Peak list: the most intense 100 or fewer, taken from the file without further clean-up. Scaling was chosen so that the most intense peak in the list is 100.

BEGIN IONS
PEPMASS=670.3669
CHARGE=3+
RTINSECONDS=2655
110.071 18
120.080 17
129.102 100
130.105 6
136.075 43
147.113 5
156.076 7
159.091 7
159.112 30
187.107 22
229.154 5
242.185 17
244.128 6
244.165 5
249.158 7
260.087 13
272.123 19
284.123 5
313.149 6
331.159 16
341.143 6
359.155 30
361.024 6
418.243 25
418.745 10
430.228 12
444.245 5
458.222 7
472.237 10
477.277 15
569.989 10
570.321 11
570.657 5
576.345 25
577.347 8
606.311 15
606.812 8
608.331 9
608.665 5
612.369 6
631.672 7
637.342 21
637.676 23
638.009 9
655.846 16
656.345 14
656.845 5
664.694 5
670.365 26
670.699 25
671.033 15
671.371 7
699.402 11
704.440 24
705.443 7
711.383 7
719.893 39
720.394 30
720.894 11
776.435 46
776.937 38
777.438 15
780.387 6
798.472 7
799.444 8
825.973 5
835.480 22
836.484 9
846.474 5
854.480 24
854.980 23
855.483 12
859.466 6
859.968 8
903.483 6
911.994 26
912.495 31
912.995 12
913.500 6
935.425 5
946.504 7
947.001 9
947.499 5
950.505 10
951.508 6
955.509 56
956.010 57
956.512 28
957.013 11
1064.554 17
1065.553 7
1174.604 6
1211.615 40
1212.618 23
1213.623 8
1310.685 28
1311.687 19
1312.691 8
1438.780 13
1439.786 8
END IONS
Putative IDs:
1) VSDGVIKVFNDMKVRKSS (confidence 99%)
Modified residues: none
Precursor mass error: +0.7 ppm
Protein match: Cofilin-1 (CFL1, P23528)
Residues: 7-24
Measured neutral mass: 2008.079 Da
Identified fragments:
- immonium F, 120.080
- a_2, 159.112
- b_2, 187.107
- int IK, 242.185
- int SDG, 260.087
- int DGV, 272.123
- b_3-H2O, 284.123
- a_4, 331.159
- b_4-H2O, 341.143
- b_4, 359.155
- y_7²⁺, 418.243
- y_7²⁺ 13C, 418.745
- a_5, 430.228
- b_5, 458.222
- y_4, 477.277
- y_15³⁺, 569.989
- y_15³⁺ 13C, 570.321
- y_15³⁺ 13C2, 570.657
- y_5, 576.345
- y_5 13C, 577.347
- y_10²⁺, 606.311
- y_10²⁺ 13C, 606.812
- y_16³⁺, 608.331
- y_16³⁺ 13C, 608.665
- y_17³⁺, 637.342
- y_17³⁺ 13C, 637.676
- y_17³⁺ 13C2, 638.009
- y_11²⁺, 655.846
- y_11²⁺ 13C, 656.345
- y_11²⁺ 13C2, 656.845
- precursor-NH3³⁺, 664.694
- precursor³⁺, 670.365
- precursor³⁺ 13C, 670.699
- precursor³⁺ 13C2, 671.033
- precursor³⁺ 13C3, 671.371
- b_7, 699.402
- y_6, 704.440
- y_6 13C, 705.443
- y_12-NH3²⁺, 711.383
- y_12²⁺, 719.893
- y_12²⁺ 13C, 720.394
- y_12²⁺ 13C2, 720.894
- y_13²⁺, 776.435
- y_13²⁺ 13C, 776.937
- y_13²⁺ 13C2, 777.438
- b_8, 798.472
- y_14²⁺, 825.973
- y_7, 835.480
- y_7 13C, 836.484
- y_15²⁺, 854.480
- y_15²⁺ 13C, 854.980
- y_15²⁺ 13C2, 855.483
- y_16-NH3²⁺, 903.483
- y_16²⁺, 911.994
- y_16²⁺ 13C, 912.495
- y_16²⁺ 13C2, 912.995
- y_16²⁺ 13C3, 913.500
- y_17-H2O²⁺, 946.504
- y_17-H2O²⁺ 13C, 947.001
- y_17-H2O²⁺ 13C2, 947.499
- y_8, 950.505
- y_8 13C, 951.508
- y_17²⁺, 955.509
- y_17²⁺ 13C, 956.010
- y_17²⁺ 13C2, 956.512
- y_17²⁺ 13C3, 957.013
- y_9, 1064.554
- y_9 13C, 1065.553
- b_11, 1174.604
- y_10, 1211.615
- y_10 13C, 1212.618
- y_10 13C2, 1213.623
- y_11, 1310.685
- y_11 13C, 1311.687
- y_11 13C2, 1312.691
- y_12, 1438.780
- y_12 13C, 1439.786

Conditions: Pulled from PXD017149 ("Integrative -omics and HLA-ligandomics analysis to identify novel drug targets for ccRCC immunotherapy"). Source organism: Homo sapiens. There was no protease digestion in this experiment. Mass spectrometer: LTQ Orbitrap. Fragmentation method: HCD.